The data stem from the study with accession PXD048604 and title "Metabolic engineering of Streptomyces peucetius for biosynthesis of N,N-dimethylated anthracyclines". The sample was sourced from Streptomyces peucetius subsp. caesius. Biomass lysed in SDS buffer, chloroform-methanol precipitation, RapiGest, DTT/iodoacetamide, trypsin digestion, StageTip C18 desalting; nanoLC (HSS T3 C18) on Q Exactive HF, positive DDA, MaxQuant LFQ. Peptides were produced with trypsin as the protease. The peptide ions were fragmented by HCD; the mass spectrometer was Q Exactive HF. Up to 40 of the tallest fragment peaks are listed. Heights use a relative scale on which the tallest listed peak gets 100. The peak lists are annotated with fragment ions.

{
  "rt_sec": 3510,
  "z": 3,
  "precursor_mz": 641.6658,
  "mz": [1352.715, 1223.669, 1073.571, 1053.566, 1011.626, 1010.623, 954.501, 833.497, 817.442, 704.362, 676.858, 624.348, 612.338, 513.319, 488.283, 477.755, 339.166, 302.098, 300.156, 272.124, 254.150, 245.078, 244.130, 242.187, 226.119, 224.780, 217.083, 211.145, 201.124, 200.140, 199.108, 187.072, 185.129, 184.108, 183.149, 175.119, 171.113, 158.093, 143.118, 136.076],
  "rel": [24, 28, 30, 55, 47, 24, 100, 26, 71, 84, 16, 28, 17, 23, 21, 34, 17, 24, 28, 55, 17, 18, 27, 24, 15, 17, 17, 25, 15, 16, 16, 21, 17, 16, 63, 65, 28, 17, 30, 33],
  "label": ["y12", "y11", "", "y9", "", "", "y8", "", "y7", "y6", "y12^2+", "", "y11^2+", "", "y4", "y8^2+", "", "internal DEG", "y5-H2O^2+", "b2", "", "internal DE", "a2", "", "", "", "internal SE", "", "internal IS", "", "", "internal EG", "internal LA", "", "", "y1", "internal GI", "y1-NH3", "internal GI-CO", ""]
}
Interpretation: [Carbamidomethyl]-VDEGIEGLVHISELAER
Confidence: uncertain, 55%
Alternatives: VD[Carbamidomethyl]EGIEGLVHISELAER (outside chance, 15%)
These differ only in where the modification sits.